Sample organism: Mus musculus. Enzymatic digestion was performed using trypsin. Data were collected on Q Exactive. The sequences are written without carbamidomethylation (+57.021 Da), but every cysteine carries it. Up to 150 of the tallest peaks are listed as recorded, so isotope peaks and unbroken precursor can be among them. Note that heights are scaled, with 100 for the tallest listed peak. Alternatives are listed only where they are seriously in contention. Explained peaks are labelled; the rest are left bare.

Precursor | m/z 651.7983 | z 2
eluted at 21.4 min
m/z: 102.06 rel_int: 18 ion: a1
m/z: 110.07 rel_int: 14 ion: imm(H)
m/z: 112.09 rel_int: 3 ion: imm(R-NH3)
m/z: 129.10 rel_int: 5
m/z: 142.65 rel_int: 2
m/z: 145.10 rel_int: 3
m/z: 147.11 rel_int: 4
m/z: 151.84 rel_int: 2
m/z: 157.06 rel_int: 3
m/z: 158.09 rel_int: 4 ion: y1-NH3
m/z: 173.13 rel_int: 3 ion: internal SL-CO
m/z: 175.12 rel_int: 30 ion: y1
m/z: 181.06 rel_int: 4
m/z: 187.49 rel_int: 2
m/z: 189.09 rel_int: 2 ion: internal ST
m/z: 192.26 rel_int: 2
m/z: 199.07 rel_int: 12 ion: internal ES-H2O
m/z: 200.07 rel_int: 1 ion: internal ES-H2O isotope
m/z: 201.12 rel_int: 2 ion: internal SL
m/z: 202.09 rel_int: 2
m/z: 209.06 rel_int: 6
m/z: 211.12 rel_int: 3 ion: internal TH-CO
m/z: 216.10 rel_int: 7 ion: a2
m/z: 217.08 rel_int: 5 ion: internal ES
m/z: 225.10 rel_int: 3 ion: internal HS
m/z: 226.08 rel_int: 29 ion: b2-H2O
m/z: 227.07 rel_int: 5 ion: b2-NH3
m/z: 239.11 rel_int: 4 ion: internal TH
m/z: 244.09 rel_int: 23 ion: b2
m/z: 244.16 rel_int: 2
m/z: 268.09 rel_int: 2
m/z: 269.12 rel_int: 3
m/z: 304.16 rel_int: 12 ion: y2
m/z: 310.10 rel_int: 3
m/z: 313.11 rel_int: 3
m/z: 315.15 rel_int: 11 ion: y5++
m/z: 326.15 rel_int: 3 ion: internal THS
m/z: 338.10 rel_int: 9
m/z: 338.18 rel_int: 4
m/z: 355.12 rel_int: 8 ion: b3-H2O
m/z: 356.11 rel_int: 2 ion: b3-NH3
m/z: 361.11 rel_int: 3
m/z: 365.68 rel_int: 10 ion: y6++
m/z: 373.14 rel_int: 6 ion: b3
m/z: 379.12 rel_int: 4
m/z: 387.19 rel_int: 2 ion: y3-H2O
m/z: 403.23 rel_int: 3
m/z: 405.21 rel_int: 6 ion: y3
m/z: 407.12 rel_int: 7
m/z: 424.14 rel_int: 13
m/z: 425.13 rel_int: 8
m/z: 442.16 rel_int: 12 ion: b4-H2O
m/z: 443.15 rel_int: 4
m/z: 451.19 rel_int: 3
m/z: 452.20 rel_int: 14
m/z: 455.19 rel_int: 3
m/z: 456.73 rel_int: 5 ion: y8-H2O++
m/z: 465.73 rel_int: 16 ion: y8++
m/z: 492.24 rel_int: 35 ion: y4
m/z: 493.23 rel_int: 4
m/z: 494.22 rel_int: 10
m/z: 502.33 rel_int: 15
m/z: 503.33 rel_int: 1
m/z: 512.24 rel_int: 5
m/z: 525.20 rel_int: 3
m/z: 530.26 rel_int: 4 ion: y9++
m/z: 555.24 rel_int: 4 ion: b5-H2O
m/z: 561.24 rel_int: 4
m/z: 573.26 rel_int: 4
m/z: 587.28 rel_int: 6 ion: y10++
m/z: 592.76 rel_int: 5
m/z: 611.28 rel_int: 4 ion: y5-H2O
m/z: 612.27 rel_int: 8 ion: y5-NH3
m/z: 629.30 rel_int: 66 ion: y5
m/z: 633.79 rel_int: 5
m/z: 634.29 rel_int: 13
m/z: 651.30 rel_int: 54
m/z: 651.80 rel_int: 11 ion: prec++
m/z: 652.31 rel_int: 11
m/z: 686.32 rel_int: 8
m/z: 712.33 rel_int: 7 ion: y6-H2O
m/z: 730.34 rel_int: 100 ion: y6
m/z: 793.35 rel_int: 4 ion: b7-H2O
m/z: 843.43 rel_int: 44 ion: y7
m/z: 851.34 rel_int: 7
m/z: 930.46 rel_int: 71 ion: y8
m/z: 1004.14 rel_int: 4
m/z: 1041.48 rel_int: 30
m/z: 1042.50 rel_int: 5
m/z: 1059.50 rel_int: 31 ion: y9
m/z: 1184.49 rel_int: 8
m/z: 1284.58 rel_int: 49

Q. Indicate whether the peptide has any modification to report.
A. No, there is none to report.

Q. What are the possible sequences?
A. ENESLTHSTER - confident

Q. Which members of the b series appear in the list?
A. b2 and b3.

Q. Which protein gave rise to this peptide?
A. Palladin (Palld, Q9ET54), residues 1295 to 1305.